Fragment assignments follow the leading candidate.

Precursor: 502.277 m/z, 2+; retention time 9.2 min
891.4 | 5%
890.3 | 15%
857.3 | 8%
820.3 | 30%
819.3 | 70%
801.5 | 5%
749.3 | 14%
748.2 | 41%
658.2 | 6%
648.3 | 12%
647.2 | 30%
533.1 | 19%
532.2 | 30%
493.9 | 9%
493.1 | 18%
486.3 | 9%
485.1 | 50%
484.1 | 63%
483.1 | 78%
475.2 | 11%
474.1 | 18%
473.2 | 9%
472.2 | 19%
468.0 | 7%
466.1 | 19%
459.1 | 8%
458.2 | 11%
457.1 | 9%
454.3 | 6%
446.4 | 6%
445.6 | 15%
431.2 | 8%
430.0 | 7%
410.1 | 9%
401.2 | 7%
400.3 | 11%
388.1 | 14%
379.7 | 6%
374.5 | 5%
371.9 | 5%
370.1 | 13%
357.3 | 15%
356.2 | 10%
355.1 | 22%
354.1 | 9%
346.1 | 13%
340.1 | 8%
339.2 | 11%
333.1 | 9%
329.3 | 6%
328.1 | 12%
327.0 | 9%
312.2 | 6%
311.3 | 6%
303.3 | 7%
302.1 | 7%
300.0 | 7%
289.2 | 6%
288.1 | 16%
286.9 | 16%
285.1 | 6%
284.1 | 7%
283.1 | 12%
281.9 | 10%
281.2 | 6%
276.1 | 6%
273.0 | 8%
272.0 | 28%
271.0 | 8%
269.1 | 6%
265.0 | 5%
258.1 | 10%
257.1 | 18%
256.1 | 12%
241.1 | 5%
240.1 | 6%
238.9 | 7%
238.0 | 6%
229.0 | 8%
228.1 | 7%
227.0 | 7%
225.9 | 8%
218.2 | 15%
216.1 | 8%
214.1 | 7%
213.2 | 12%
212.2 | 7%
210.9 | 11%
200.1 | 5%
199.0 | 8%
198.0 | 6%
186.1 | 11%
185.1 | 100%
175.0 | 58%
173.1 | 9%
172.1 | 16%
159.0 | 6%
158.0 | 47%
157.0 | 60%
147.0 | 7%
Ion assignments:
mz,ion
147.0,y1
218.2,y2
346.1,y3
532.2,y5
647.2,y6
748.2,y7
819.3,y8
410.1,y8++
890.3,y9
185.1,b2
256.1,b3
472.2,b5
658.2,b7
857.3,b9
328.1,y3-H2O
457.1,y4-H2O
238.0,b3-H2O
339.2,b4-H2O
157.0,a2
493.1,parent-H2O++
648.3,y6 isotope
749.3,y7 isotope
820.3,y8 isotope
891.4,y9 isotope
Potential peptides:
* IAATDGEKAK, 99%
Modified residues: none; Formula: C42H74N12O16; Theoretical neutral mass: 1002.5346 Da; Matched intensity: 36%; Backbone bonds with an ion: 8 of 9; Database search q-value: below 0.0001; Protein: Polyribonucleotide nucleotidyltransferase (pnp, Q8X9M3); Location: 597-606; Order not fixed by the main ion series: G6-E7

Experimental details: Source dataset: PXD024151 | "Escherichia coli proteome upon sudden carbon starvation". Sample organism: Escherichia coli. Sample conditions: material: cells. Peptides were produced with trypsin as the protease. Tandem mass spectra were obtained on LTQ Orbitrap Elite by means of CID fragmentation. The fragment scans are low resolution (about ±0.5 m/z).